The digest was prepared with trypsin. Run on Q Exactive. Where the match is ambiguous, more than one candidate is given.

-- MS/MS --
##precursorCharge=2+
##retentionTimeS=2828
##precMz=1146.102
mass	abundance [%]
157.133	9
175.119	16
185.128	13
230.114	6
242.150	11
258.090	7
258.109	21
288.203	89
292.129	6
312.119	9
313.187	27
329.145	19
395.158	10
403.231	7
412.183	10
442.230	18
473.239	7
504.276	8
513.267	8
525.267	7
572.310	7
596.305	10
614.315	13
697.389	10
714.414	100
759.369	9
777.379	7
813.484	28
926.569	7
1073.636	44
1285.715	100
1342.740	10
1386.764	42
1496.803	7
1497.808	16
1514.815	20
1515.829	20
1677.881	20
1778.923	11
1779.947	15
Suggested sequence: ALQEATYQTPDFIVPLTDLR 0.99
Calculated mass: 2290.1845 Da | Matched intensity: 89%
Annotated peaks: y1 = 175.119; y2 = 288.203; y3 = 403.231; y4 = 504.276; y6 = 714.414; y7 = 813.484; y8 = 926.569; y9 = 1073.636; y11 = 1285.715; y12 = 1386.764; y13 = 1514.815; y14 = 1677.881; y15 = 1778.923; b2 = 185.128; b3 = 313.187; b4 = 442.230; b5 = 513.267; b6 = 614.315; b7 = 777.379; y6-NH3 = 697.389; y13-H2O = 1496.803; b6-H2O = 596.305; b7-H2O = 759.369; a2 = 157.133; internal-QT = 230.114; internal-LQ = 242.150; internal-QE = 258.109; internal-YQ = 292.129; internal-QEA = 329.145; internal-PDFI = 473.239; internal-PDFIV = 572.310; y13 iso1 = 1515.829